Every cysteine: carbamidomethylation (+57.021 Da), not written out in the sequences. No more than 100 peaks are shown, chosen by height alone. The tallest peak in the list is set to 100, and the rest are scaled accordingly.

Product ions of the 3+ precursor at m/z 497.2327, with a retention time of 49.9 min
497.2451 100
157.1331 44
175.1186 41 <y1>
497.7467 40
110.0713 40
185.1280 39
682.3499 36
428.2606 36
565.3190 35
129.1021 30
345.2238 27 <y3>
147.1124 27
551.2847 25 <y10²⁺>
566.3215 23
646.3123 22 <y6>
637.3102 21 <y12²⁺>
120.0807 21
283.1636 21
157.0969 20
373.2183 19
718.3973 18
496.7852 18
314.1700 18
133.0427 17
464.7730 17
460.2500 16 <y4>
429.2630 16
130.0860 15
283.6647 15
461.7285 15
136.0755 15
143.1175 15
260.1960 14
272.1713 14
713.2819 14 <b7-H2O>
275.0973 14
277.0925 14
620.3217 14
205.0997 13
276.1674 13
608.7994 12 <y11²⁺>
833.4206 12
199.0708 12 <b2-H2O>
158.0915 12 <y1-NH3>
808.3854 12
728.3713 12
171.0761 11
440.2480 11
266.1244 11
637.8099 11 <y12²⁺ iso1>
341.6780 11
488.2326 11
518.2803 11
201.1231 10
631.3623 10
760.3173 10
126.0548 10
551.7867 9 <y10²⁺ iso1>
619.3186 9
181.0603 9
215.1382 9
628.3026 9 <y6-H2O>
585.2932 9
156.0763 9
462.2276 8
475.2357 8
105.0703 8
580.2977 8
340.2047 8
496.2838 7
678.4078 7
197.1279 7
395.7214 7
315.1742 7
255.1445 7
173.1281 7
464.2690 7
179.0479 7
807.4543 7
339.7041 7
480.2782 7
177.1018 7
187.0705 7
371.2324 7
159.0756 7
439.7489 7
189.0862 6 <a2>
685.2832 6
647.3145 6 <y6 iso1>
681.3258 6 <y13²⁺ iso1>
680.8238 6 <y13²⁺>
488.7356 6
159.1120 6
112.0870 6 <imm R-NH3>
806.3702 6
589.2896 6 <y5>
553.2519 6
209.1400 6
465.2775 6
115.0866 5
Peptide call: ESGN(deam)GRELGEDGLR (0.99)
Chemical formula: C58H96N20O26
Monoisotopic mass: 1488.6805 Da
Share of listed intensity explained: 18%
Protein's organism: Mus musculus
Neutral mass: 1488.676 Da

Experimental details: The sample material stems from Mus musculus. Proteins were digested with trypsin. The instrument was Q Exactive Plus, and the fragmentation method was HCD.